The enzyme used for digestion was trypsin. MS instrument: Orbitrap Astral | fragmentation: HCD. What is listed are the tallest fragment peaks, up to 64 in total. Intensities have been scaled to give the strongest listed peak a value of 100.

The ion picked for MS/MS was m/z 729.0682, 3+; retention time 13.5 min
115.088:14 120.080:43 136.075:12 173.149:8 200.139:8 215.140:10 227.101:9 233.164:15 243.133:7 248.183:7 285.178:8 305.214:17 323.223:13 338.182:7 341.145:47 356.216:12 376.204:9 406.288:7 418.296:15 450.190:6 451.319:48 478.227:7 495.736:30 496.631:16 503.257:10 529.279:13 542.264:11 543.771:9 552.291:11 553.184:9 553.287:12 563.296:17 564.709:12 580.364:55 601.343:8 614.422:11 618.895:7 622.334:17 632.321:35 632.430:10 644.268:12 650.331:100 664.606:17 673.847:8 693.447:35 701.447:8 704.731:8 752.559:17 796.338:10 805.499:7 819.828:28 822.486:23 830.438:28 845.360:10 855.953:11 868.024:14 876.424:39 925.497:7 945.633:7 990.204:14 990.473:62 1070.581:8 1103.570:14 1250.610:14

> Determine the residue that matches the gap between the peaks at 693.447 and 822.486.
A gap of 129.039 fits glutamate (E), residue mass 129.043.

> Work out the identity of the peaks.
451.319 y1, 580.364 y2, 693.447 y3, 822.486 y4, 563.296 b2, 650.331 b3, 876.424 b5, 990.473 b6, 1103.570 b7, 1250.610 b8, 632.321 b3-H2O, 622.334 a3, 215.140 int. LE-CO, 227.101 int. PE, 243.133 int. LE, 341.145 int. PEN, 356.216 int. LEL, 120.080 Imm-F, 305.214 intact tag

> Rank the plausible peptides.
{"(tmtpro)-EESPENLFLELEK(tmtpro)": "confident, 99%"}